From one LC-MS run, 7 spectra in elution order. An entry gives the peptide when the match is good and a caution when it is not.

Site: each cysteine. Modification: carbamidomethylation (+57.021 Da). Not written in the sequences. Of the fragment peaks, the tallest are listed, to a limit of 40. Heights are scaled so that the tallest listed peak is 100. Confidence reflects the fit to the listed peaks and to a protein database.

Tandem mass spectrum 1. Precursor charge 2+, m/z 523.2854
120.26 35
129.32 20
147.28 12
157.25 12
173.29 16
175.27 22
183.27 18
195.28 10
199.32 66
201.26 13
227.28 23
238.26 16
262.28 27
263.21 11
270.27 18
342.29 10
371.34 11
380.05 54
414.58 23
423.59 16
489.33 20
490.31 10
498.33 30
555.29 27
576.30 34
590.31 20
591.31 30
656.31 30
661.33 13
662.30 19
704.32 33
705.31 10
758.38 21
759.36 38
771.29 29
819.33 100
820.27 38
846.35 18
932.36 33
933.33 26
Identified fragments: y1 +R (175.27); y4 +SIN (489.33); y5 +S (576.30); y6 +Q (704.32); y7 +D (819.33); y8 +L (932.36); b2 +IL (227.28); b3 +D (342.29); a2 (199.32); y6 iso1 (705.31); y7 iso1 (820.27)
Matches: {"ILDQSSINR": "95%"}
Monoisotopic mass: 1044.5564 Da
Bonds covered: 6 of 8
Protein match: DnaJ homolog shv (shv, Q9VPQ2)
Organism: Drosophila melanogaster

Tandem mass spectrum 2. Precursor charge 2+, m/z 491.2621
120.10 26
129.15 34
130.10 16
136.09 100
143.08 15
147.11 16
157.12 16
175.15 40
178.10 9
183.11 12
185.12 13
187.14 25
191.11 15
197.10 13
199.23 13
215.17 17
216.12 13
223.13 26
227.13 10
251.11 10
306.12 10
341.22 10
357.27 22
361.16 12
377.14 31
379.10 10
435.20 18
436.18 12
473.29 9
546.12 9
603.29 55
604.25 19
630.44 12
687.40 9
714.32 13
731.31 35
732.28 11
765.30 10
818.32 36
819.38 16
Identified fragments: y1 +R (175.15); y2 +M (306.12); y3 +A (377.14); y5 +LL (603.29); y6 +Q (731.31); y7 +S (818.32); b2 +YS (251.11); b3 +Q (379.10); y1-H2O (157.12); y4-NH3 (473.29); y6-NH3 (714.32); b3-H2O (361.16); a2 (223.13); y5 iso1 (604.25); y6 iso1 (732.28); y7 iso1 (819.38)
Matches: {"YSQLLAMR": "95%"}
Monoisotopic mass: 980.5113 Da
Bonds covered: 6 of 7
Protein match: ATP-dependent helicase brm (brm, P25439)
Organism: Drosophila melanogaster

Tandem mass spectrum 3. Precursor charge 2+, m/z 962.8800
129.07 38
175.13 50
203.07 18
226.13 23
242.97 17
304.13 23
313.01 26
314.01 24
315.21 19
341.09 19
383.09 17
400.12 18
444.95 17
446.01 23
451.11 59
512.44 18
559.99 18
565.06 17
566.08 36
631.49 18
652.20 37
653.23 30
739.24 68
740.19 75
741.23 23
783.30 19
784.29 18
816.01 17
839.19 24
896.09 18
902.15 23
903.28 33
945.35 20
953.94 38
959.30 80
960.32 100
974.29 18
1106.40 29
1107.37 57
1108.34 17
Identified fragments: none
Matches: no confident match

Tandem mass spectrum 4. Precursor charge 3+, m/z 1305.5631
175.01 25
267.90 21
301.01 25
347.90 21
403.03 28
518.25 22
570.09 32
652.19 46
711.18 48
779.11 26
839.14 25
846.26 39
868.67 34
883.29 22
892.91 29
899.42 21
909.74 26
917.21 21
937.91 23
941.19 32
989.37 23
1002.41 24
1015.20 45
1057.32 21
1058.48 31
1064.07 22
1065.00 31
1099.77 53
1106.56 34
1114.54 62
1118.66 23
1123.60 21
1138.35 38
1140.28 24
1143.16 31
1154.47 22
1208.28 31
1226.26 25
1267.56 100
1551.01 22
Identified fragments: none
Matches: no reliable match

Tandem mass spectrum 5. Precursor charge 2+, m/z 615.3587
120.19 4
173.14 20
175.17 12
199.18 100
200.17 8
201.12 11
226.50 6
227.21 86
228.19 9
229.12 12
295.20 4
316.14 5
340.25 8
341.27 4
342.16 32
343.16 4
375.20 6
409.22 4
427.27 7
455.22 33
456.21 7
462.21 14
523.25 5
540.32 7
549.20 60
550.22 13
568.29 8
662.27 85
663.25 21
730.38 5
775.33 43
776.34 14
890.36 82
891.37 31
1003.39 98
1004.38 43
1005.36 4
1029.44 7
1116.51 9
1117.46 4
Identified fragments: y9 (1003.39); y10 +L (1116.51); b2 +LL (227.21); a2 (199.18); y9 iso1 (1004.38); y10 iso1 (1117.46)
Matches: {"LLNDLNSISLK": "35%", "ILNNLCTLLR": "25%"}
Another sequence also explains some of the peaks.

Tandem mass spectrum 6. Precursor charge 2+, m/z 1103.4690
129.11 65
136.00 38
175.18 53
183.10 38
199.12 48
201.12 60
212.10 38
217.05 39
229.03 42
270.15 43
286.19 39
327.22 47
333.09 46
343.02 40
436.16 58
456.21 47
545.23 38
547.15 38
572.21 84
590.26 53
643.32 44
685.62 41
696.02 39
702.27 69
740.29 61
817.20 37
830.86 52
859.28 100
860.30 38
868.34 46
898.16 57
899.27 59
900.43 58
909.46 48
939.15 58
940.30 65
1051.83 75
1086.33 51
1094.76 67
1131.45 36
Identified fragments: none
Matches: no peptide assigned

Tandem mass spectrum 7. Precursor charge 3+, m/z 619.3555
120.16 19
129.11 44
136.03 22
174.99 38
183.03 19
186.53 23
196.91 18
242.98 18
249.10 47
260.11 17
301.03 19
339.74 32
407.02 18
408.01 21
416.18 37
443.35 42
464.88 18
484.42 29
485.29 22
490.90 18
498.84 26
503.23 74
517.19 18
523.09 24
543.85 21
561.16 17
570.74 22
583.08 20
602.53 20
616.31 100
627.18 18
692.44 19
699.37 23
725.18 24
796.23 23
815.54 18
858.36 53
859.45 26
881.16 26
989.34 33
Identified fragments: y1 +R (174.99); y4 +GLA (416.18); y5 +S (503.23); y6 +L (616.31); y8 +EL (858.36); b9 2+ (443.35); b10-H2O 2+ (490.90); y8 iso1 (859.45)
Matches: {"TDLNVSLAALELLSGLAR": "90%"}
Monoisotopic mass: 1855.0415 Da
Bonds covered: 6 of 17

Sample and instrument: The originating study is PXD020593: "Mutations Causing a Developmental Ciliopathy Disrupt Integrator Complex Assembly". Species listed for the study: Drosophila melanogaster and Homo sapiens. Sample conditions: strain: S2. The proteins underwent trypsin digestion. Instrument for these spectra: Orbitrap Fusion. Fragment m/z values are accurate only to about 0.5.